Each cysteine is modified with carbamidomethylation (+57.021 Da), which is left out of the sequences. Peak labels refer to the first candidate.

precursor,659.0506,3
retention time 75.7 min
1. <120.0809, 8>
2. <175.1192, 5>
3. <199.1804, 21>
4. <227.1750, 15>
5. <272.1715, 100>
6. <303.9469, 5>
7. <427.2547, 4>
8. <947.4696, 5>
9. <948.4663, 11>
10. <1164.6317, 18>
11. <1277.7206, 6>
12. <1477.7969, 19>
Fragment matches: 175.12 is y1, 272.17 is y2, 227.18 is b2, 427.25 is b4, 199.18 is a2
Candidate sequences:
* LLAEIGAVTLVSAPRPDPR: low, 60%
Observed mass: 1974.130 Da

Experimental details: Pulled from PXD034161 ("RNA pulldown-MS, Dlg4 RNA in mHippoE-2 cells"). organism=Mus musculus. Protease used: trypsin. The instrument used was Q Exactive HF.